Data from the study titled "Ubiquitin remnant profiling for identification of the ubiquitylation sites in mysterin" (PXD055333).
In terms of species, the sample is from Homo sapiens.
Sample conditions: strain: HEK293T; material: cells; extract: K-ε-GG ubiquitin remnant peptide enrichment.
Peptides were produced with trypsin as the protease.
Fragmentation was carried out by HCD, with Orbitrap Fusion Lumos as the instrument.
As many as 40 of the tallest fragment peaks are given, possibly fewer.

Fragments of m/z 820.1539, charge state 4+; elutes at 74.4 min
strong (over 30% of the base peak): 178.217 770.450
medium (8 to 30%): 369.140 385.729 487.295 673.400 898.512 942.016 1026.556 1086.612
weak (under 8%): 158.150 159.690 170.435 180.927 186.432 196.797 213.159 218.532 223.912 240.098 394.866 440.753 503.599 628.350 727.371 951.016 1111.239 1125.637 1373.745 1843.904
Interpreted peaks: 487.30 is y4 | 673.40 is y6 | 770.45 is y7 | 385.73 is y7++ | 898.51 is y8 | 1026.56 is y9 | 1125.64 is y10 | 440.75 is y8-H2O++ | 942.02 is y15-NH3++ | 240.10 is b2-H2O | 369.14 is b3-H2O
Assignment: EQEMQEC[+57.0215]TTQIQYLK[+114.0429]QVQQPSVAQLR (60%)
Measured neutral mass: 3276.586 Da